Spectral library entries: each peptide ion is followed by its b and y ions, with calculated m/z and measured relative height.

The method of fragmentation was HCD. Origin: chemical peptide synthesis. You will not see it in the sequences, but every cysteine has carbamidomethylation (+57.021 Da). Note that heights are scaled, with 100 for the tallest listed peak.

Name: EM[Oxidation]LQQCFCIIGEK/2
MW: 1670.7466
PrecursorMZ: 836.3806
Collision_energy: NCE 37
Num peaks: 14
147.113 43 y1
276.155 13 y2
277.085 57 b2
333.177 100 y3
390.169 11 b3
446.261 64 y4
518.228 2 b4
559.345 21 y5
719.376 28 y6
866.444 20 y7
1026.475 21 y8
1154.533 13 y9
1282.592 2 y10
1395.676 4 y11

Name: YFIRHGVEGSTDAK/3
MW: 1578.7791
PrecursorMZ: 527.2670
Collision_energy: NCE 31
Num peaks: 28
147.113 31 y1
218.150 97 y2
311.139 22 b2
333.177 9 y3
359.195 11 b5^2
387.706 35 b6^2
434.225 4 y4
437.240 19 b7^2
500.738 3 y10^2
501.761 21 b8^2
521.257 13 y5
530.272 12 b9^2
573.788 9 b10^2
578.278 31 y6
578.789 14 y11^2
580.324 15 b4
624.312 2 b11^2
635.331 100 y12^2
681.826 82 b12^2
707.321 43 y7
708.865 74 y13^2
717.383 18 b5
774.405 18 b6
806.389 3 y8
863.411 10 y9
873.473 14 b7
1000.469 3 y10
1002.516 9 b8

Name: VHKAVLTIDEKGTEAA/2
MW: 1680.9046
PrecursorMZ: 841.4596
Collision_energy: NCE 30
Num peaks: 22
237.135 100 b2
365.230 21 b3
436.267 44 b4
535.335 37 b5
576.299 14 y6
648.419 29 b6
705.341 18 y7
723.396 21 y14^2
749.467 9 b7
761.417 13 b14^2
791.925 15 y15^2
796.936 17 b15^2
820.368 12 y8
862.551 9 b8
933.452 12 y9
977.578 7 b9
1034.500 26 y10
1106.620 6 b10
1147.584 26 y11
1246.652 20 y12
1317.690 25 y13
1445.785 18 y14

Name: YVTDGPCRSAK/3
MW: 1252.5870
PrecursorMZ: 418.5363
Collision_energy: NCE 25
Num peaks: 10
147.113 3 y1
263.139 9 b2
359.687 2 y6^2
388.198 47 y7^2
445.711 8 y8^2
496.235 100 y9^2
545.769 24 y10^2
718.366 1 y6
775.388 4 y7
890.415 1 y8